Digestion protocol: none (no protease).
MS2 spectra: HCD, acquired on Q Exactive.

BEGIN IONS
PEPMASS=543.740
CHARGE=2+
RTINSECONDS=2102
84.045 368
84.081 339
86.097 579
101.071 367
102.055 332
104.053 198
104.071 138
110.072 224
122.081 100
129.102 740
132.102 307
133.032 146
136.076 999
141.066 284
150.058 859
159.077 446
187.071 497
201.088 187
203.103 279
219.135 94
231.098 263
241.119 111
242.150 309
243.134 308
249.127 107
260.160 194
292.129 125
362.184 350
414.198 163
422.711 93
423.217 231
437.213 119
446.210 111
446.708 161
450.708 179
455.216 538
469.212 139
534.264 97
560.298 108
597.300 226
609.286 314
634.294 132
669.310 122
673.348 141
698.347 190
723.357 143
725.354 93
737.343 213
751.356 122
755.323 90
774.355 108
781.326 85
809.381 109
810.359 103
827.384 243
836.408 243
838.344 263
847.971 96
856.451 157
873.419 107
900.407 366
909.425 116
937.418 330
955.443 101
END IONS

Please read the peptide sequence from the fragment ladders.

The precursor, m/z 543.740 with charge state 2+, has neutral mass 1085.465 Da.

The y series is read from the C-terminus and starts from water plus a proton (19.018):
y1 150.058: +131.040 = M
y2 249.127: +99.069 = V
y? 609.286: +360.159 = a stretch that the mass alone does not identify
y? 737.343: +128.057 = Q
y? 900.407: +163.064 = Y
What is left from the last y ion to MH+: 186.07 = a gap that could be W, or A + D, or E + G

b series (read from the N-terminus; start 1.007, a proton):
b? 187.071: +186.064 = a gap that could be W, or A + D, or E + G
b? 634.294: +447.223 = a stretch that the mass alone does not identify
b? 781.326: +147.032 = M(+15.99)
b? 838.344: +57.018 = G
b? 937.418: +99.074 = V
The last b ion falls 131.04 short of MH+ minus water, which corresponds to M

Given the precursor mass, the b ion at 634.294 and the y ion at 609.286 break bonds that are 156.10 apart: R

Partial sequence: (186.064 Da)YQRM(ox)GVM.

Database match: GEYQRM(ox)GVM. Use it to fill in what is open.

186.064 Da is GE, whose residues add up to 186.064.
Calculated mass 1085.463 Da; observed 1085.465 Da.

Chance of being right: 0.99
Assigned peaks: 136.076 (imm. Y), 150.058 (y1), 187.071 (b2), 159.077 (a2), 84.045 (imm. E-18), 101.071 (imm. Q), 900.407 (y7), 102.055 (imm. E), 937.418 (b8), 609.286 (y5), 838.344 (b7), 836.408 (y7-64), 737.343 (y6), 104.053 (imm. M), 450.708 (y7(2+)), 673.348 (y6-64), 469.212 (b8(2+)), 634.294 (b5), 909.425 (a8), 774.355 (b7-64), 249.127 (y2), 873.419 (b8-64), 810.359 (a7), 781.326 (b6)